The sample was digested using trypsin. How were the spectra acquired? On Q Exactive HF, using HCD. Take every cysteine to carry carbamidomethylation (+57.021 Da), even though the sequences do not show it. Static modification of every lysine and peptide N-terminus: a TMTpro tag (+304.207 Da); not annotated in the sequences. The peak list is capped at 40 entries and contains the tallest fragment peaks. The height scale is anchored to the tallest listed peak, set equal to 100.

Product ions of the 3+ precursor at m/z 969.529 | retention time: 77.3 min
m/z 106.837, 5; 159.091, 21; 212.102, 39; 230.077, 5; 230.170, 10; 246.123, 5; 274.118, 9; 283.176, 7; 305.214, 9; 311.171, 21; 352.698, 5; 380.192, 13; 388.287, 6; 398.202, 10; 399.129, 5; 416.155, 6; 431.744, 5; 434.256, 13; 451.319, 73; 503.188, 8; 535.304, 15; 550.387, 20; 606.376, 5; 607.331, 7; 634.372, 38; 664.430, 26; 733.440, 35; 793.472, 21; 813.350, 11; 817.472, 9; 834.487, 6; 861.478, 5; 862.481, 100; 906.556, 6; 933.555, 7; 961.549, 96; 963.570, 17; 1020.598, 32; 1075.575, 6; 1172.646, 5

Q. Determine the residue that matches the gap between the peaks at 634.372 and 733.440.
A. The two peaks differ by 99.068; this matches valine (V), residue mass 99.068.

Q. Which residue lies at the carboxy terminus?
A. Lysine, i.e. K.

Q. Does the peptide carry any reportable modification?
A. The answer is no.

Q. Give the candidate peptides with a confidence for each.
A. ETVVEVPNVSWNDIGGLENVK
Est. probability: 99%

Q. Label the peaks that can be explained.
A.
* 159.091 = immonium W
* 212.102 = internal PN
* 230.077 = internal ND
* 246.123 = internal SW-CO
* 274.118 = internal SW
* 305.214 = cleaved tag
* 311.171 = internal VPN
* 398.202 = internal PNVS
* 416.155 = internal WND
* 434.256 = b1+
* 451.319 = y1+
* 503.188 = internal SWND
* 535.304 = b2+
* 550.387 = y2+
* 606.376 = a3+
* 634.372 = b3+
* 664.430 = y3+
* 733.440 = b4+
* 793.472 = y4+
* 834.487 = a5+
* 862.481 = b5+
* 906.556 = y5+
* 933.555 = a6+
* 961.549 = b6+
* 963.570 = y6+
* 1020.598 = y7+
* 1172.646 = b8+

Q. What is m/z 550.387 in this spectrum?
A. Peak m/z 550.387 -> y2+: the last 2 residues (VK), charge 1+.

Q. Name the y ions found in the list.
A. y1, y2, y3, y4, y5, y6 and y7.

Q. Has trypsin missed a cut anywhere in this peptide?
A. No site was missed.